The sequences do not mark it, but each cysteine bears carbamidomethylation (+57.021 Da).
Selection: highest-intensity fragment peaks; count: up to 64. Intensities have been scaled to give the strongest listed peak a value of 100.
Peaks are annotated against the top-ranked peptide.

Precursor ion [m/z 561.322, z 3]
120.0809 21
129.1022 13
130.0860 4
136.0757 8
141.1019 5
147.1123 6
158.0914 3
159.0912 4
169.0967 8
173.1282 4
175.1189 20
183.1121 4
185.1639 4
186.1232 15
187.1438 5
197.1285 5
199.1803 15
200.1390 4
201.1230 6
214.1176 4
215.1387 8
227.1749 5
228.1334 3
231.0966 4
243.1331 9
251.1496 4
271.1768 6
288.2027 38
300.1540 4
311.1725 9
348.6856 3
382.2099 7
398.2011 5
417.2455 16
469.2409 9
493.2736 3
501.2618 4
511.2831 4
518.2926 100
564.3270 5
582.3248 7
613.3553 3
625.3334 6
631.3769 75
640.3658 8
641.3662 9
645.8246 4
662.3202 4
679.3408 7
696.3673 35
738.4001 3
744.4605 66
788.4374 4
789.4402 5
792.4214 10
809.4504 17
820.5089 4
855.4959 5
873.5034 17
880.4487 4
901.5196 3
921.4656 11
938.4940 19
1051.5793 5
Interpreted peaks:
141.1019 → a2
158.0914 → y1-NH3
169.0967 → b2
173.1282 → int(SL-CO)
175.1189 → y1
183.1121 → int(SL-H2O)
186.1232 → int(VN-CO)
187.1438 → int(IT-CO)
197.1285 → int(PV)
199.1803 → int(LI-CO)
200.1390 → int(LN-CO)
201.1230 → int(SL)
214.1176 → int(VN)
215.1387 → int(IT)
227.1749 → int(LI)
228.1334 → int(LN)
231.0966 → int(TE)
243.1331 → int(LE)
271.1768 → y2-NH3
288.2027 → y2
311.1725 → int(PVN)
382.2099 → b4
398.2011 → int(PVNS)
417.2455 → y3
469.2409 → b5
501.2618 → y4-NH3
518.2926 → y4
582.3248 → b6
625.3334 → int(PVNSLN)
631.3769 → y5
679.3408 → b7-NH3
696.3673 → b7
744.4605 → y6
792.4214 → b8-NH3
809.4504 → b8
855.4959 → y7-H2O
873.5034 → y7
921.4656 → b9-NH3
938.4940 → b9
1051.5793 → b10
Best hit: APVNSLNLELITELR
Reliability: 99%
Lower-ranked matches: -
Mods: none
Calculated monoisotopic mass: 1680.9410 Da
Order not fixed by the main ion series: A1-P2, V3-N4

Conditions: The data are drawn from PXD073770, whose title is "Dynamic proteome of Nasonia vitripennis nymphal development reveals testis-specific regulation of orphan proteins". Species sampled: Nasonia vitripennis. The enzyme used for digestion was trypsin. Note that the instrument was Q Exactive HF.